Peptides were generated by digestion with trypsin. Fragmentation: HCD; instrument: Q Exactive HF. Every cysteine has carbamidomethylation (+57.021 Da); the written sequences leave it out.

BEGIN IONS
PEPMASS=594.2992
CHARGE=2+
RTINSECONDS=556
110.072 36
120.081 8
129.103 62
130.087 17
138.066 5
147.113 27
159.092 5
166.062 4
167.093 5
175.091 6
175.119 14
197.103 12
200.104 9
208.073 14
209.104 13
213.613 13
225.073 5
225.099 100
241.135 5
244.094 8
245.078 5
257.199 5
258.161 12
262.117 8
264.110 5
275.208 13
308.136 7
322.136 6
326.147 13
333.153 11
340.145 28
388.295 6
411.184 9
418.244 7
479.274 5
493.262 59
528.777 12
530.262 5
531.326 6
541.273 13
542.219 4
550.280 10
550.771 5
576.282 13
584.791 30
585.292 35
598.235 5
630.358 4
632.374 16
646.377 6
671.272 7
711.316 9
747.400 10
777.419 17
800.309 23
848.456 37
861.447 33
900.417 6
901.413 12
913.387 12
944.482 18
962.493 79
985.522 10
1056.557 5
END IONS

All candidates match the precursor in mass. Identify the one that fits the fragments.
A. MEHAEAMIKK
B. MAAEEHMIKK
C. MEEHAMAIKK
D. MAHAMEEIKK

D

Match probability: 99%
Fragment ions: {"147.113": "y1", "275.208": "y2", "388.295": "y3", "646.377": "y5", "777.419": "y6", "848.456": "y7", "985.522": "y8", "493.262": "y8++", "1056.557": "y9", "528.777": "y9++", "340.145": "b3", "411.184": "b4", "542.219": "b5", "671.272": "b6", "800.309": "b7", "913.387": "b8", "129.103": "y1-H2O", "130.087": "y1-NH3", "257.199": "y2-H2O", "322.136": "b3-H2O", "175.091": "a2", "585.292": "precursor-H2O++", "110.072": "H immonium"}